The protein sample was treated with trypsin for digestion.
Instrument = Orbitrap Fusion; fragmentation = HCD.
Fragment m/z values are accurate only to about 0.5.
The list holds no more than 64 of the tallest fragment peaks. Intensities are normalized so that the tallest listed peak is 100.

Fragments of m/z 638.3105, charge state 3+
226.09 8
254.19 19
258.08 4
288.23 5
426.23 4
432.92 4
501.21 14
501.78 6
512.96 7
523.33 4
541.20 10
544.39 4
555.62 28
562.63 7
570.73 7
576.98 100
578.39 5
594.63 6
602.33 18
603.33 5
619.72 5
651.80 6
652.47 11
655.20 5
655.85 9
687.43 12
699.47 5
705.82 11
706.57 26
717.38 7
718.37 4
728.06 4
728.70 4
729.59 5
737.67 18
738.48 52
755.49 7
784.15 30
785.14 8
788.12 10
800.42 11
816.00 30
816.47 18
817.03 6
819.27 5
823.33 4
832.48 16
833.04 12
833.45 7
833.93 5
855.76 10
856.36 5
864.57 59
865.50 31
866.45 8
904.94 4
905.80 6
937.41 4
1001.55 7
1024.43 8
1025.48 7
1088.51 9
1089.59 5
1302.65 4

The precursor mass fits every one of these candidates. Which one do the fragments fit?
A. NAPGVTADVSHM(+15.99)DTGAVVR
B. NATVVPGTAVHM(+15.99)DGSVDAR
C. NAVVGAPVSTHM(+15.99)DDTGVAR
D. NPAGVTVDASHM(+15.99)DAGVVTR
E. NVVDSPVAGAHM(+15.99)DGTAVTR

A, NAPGVTADVSHM(+15.99)DTGAVVR. Matching the b and y ions to the spectrum gives 16 for A, 5 for B, 6 for C, 13 for D and 7 for E.

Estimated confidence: 98%
Fragment matches: 576.98 [y17^3+], 864.57 [y17^2+ or y8], 816.00 [y16^2+], 706.57 [b14^2+], 602.33 [y6], 737.67 [y14^2+], 501.21 [y5 or y9^2+], 687.43 [y13^2+], 855.76 [y17-H2O^2+ or y17-NH3^2+], 1088.51 [y10], 1001.55 [y9], 717.38 [y7], 651.80 [y12^2+], 1089.59 [y10 iso1], 603.33 [y6 iso1], 1302.65 [y12], 432.92 [y8^2+], 718.37 [y7 iso1], 426.23 [y4-H2O]